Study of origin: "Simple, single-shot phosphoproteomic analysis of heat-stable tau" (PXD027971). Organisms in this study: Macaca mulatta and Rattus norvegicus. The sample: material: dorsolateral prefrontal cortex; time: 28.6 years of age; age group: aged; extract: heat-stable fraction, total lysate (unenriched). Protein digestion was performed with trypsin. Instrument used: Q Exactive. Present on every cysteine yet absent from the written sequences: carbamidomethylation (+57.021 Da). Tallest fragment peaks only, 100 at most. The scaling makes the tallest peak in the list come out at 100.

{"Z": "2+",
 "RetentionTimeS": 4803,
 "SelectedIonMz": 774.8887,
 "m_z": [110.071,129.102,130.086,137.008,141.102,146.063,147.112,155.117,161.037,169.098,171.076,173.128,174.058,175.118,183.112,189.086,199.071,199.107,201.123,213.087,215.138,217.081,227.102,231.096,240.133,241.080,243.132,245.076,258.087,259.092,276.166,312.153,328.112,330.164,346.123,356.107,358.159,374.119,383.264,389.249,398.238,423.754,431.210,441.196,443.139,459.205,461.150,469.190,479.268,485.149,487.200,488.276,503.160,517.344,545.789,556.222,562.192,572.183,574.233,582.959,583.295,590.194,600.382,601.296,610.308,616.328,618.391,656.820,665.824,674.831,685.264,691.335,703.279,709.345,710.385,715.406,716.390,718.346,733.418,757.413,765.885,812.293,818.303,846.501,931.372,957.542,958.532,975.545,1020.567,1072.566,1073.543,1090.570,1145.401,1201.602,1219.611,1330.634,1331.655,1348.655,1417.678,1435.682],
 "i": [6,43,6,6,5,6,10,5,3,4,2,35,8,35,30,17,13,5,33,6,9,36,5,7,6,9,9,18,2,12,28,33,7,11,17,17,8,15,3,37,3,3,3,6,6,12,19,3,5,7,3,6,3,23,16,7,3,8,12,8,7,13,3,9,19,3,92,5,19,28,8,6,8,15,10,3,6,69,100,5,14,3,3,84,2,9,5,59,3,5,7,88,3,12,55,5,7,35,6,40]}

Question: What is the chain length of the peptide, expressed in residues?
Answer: Number of residues: 13.

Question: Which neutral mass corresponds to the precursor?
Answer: A neutral mass of 1547.763 Da follows from (m/z − 1.00728) × 2.

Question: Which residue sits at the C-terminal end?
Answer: Arginine (R).

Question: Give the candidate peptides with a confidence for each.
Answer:
- ISEEDELDTKLTR: 0.99

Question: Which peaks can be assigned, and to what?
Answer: 733.418 y6, 618.391 y5, 1090.570 y9, 846.501 y7, 718.346 y12++, 975.545 y8, 1219.611 y10, 1435.682 y12, 389.249 y3, 217.081 int. SE, 173.128 a2, 175.118 y1, 1348.655 y11, 312.153 b3-H2O, 201.123 b2, 183.112 b2-H2O, 674.831 y11++, 276.166 y2, 517.344 y4, 610.308 y10++, 665.824 y11-H2O++, 461.150 int. SEED, 245.076 int. ED, 356.107 int. EED-H2O, 346.123 int. SEE, 189.086 int. SE-CO, 545.789 y9++, 709.345 y12-H2O++, 374.119 int. EED, 765.885 parent-H2O++, 199.071 int. SE-H2O, 1201.602 y10-H2O, 459.205 b4, 574.233 b5, 259.092 int. EE, 330.164 b3, 215.138 int. LT, 241.080 int. EE-H2O, 957.542 y8-H2O, 243.132 int. EL, 358.159 int. DEL, 685.264 b6-H2O, 703.279 b6, 1073.543 y9-NH3, 556.222 b5-H2O, 328.112 int. SEE-H2O, 231.096 int. EE-CO, 441.196 b4-H2O, 488.276 y8++, 1417.678 y12-H2O, 716.390 y6-NH3, 1330.634 y11-H2O, 479.268 y8-H2O++, 1072.566 y9-H2O, 423.754 y7++, 715.406 y6-H2O, 431.210 a4, 487.200 int. EDEL, 503.160 int. EEDE, 600.382 y5-H2O

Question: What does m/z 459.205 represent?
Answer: m/z 459.205 is identified as b4, representing the first 4 residues (ISEE), charge 1+.

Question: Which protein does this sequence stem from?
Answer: Astrocytic phosphoprotein PEA-15 (Pea15, Q5U318, Rattus norvegicus), residues 89 to 101 (not unique: other genes encoding it, 1).

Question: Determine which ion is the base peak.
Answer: It is y6 at m/z 733.418: the last 6 residues (DTKLTR), charge 1+.

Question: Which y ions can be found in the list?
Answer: y1, y2, y3, y4, y5, y6, y7, y8, y9, y10, y11 and y12.